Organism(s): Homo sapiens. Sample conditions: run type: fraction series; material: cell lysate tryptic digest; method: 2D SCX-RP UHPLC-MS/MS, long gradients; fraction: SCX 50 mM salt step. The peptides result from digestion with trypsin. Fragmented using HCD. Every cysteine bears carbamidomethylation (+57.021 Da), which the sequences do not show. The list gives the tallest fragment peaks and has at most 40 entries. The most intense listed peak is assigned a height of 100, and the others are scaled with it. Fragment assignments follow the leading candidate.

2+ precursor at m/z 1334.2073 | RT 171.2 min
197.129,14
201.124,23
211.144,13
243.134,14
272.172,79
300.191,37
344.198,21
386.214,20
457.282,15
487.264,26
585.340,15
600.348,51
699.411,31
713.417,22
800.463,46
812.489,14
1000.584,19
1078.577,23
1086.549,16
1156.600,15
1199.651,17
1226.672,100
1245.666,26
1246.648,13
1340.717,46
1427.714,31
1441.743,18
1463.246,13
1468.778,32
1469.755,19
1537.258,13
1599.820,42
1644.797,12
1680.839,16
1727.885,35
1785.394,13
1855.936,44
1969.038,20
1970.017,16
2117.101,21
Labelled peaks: 272.172 y2 +PR, 386.214 y3 +N, 487.264 y4 +T, 600.348 y5 +L, 800.463 y7 +SI, 1000.584 y9 +SL, 1226.672 y11 +PE, 1340.717 y12 +N, 1468.778 y13 +Q, 1599.820 y14 +M, 1727.885 y15 +Q, 1855.936 y16 +Q, 1969.038 y17 +L, 1156.600 y20++ +PVF, 243.134 b2 +LQ[Deamidated], 699.411 b6, 812.489 b7 +L, 1199.651 b10 +QQM, 1441.743 b12 +QN, 197.129 PV internal, 201.124 SL internal, 211.144 LP internal, 344.198 PVF internal, 457.282 LPVF internal, 585.340 PVFLQ internal
Rank 1: LQ[Deamidated]LPVFLQQMQNPESLSILTNPR (very high, 99%)
Chemical formula: C119H195N31O36S
Share of listed intensity explained: 73%
Backbone bonds with an ion: 15 of 22
Protein: Ubiquilin-4 (UBQLN4, Q9NRR5)
Residues: 442-464